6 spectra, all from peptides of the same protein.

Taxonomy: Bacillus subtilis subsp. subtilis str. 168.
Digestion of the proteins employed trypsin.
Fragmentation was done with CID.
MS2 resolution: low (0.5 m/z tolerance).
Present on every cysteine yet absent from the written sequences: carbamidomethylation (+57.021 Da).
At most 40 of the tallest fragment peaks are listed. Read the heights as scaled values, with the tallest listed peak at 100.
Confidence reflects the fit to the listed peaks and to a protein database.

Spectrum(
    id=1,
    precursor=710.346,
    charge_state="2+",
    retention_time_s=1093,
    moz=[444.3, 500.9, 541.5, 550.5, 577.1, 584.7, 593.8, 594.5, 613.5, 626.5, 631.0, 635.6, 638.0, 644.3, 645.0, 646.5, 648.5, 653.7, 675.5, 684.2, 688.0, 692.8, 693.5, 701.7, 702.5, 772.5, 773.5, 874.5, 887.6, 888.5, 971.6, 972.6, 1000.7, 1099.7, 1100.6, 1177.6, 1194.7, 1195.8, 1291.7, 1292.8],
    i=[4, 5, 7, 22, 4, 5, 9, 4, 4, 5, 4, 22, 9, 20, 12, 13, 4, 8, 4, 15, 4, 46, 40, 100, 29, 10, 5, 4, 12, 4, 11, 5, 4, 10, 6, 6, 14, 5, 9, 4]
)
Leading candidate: KPGMSRDDLVSTN (prob. 0.99)
What each peak is:
- b8^2+, 444.3
- b9^2+, 500.9
- b10^2+, 550.5
- b11^2+, 593.8
- b12-18^2+, 635.6
- y12^2+, 646.5
- y6, 648.5
- parent-18^2+, 701.7
- b7, 772.5
- b7 M+1, 773.5
- b8, 887.6
- b8 M+1, 888.5
- b9, 1000.7
- b10, 1099.7
- b10 M+1, 1100.6
- y11-17, 1177.6
- y11, 1194.7
- y11 M+1, 1195.8
- y12, 1291.7
- y12 M+1, 1292.8

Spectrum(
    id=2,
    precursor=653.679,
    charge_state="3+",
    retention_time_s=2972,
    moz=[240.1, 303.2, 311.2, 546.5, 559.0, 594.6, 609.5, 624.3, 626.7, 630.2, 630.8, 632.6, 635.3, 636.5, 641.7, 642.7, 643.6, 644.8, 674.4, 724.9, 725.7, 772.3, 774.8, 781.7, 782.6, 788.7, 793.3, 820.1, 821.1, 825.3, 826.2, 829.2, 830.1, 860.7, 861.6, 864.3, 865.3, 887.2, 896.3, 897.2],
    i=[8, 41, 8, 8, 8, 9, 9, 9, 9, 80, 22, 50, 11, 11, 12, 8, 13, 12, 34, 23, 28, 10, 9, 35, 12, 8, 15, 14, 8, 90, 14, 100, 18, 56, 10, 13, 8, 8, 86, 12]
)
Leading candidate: APAASLTEM(+15.99)VEAILKDQR (prob. 0.99)
What each peak is:
- b3, 240.1
- y2, 303.2
- b4, 311.2
- y4, 546.5
- b11^2+, 559.0
- b12^2+, 594.6
- y17^3+, 630.2
- y11^2+, 674.4
- y12^2+, 724.9
- y13^2+, 781.7
- b16-18^2+, 820.1
- y14^2+, 825.3
- b16^2+, 829.2
- y15^2+, 860.7
- y16-18^2+, 887.2
- y16^2+, 896.3

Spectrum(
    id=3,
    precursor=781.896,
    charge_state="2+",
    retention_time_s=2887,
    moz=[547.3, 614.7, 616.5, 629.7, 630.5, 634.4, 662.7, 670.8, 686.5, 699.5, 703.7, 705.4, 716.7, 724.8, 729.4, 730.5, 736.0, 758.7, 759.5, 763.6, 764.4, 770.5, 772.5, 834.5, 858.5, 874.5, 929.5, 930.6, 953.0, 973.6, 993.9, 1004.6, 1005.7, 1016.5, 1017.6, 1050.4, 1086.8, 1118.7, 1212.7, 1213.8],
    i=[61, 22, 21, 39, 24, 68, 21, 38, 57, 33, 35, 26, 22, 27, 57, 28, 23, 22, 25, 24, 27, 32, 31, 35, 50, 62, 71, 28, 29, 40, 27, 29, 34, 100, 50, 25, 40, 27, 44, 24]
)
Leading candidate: GKALDMLEASPVQGF (prob. 0.99)
What each peak is:
- y5, 547.3
- b6, 616.5
- y6, 634.4
- b14^2+, 699.5
- y7, 705.4
- b7, 729.4
- b7 M+1, 730.5
- y8, 834.5
- b8, 858.5
- b9, 929.5
- b9 M+1, 930.6
- b10, 1016.5
- b10 M+1, 1017.6
- b12, 1212.7
- b12 M+1, 1213.8

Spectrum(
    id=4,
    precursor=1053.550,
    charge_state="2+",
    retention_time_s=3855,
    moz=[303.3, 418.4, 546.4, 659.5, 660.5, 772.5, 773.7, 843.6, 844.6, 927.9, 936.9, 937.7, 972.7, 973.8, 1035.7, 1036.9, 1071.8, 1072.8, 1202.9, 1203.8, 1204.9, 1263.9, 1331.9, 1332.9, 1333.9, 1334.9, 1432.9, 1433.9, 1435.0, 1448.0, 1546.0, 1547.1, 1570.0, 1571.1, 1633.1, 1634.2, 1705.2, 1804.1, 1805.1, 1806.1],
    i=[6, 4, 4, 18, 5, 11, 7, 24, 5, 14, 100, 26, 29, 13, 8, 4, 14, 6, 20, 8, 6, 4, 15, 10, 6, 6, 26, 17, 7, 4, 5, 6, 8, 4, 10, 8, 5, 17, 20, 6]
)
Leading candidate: YAPAASLTEMVEAILKDQR (prob. 0.99)
What each peak is:
- y2, 303.3
- y3, 418.4
- y4, 546.4
- y5, 659.5
- y5 M+1, 660.5
- y6, 772.5
- y7, 843.6
- y7 M+1, 844.6
- y17^2+, 936.9
- y8, 972.7
- y8 M+1, 973.8
- b10, 1035.7
- b10 M+1, 1036.9
- y9, 1071.8
- y9 M+1, 1072.8
- y10, 1202.9
- y10 M+1, 1203.8
- b12, 1263.9
- y11, 1331.9
- y11 M+1, 1332.9
- b13, 1334.9
- y12, 1432.9
- y12 M+1, 1433.9
- b14, 1448.0
- y13, 1546.0
- y14, 1633.1
- y14 M+1, 1634.2
- b17, 1804.1
- b17 M+1, 1805.1

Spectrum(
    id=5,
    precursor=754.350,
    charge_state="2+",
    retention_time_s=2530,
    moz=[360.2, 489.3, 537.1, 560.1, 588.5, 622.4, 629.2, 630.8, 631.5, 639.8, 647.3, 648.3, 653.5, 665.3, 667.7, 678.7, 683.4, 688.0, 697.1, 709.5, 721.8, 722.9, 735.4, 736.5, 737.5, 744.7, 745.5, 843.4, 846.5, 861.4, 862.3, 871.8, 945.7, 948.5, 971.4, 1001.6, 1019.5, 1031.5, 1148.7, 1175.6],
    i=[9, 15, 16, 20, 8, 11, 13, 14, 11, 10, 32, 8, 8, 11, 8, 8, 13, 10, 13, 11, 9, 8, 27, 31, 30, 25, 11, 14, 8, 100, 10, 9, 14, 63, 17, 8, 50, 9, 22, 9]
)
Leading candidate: DMLEASPVQGFDAK (prob. 0.99)
What each peak is:
- b3, 360.2
- b4, 489.3
- y5, 537.1
- b5, 560.1
- y12^2+, 631.5
- b6, 647.3
- y6, 665.3
- y13-18^2+, 688.0
- y13^2+, 697.1
- b8, 843.4
- y8, 861.4
- y8 M+1, 862.3
- y9, 948.5
- b9, 971.4
- y10-18, 1001.6
- y10, 1019.5
- y11, 1148.7
- b11, 1175.6

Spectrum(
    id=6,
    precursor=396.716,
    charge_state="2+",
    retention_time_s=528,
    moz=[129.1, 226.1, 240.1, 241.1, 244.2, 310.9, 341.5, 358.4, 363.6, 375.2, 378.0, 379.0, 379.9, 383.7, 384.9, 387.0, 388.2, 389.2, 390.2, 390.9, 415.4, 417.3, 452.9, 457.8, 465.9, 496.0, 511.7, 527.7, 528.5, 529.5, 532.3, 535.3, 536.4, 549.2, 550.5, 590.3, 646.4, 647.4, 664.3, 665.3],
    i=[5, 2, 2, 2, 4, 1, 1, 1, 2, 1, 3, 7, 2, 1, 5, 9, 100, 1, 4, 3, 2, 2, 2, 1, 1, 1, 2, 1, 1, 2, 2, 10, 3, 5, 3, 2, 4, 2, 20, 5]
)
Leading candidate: KESGFPK (prob. 0.99)
What each peak is:
- y1-18, 129.1
- y2-18, 226.1
- b2-17, 241.1
- y2, 244.2
- parent-18^2+, 388.2
- y5, 535.3
- y5 M+1, 536.4
- b5, 549.2
- y6, 664.3
- y6 M+1, 665.3

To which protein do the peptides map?
Malate dehydrogenase (mdh, P49814).

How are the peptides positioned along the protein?
GKALDMLEASPVQGF (46-60), DMLEASPVQGFDAK (50-63), KPGMSRDDLVSTN (88-100), KESGFPK (136-142), YAPAASLTEMVEAILKDQR (232-250), APAASLTEMVEAILKDQR (233-250).

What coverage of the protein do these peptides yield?
They cover 18% of the protein, 57 of its 312 residues.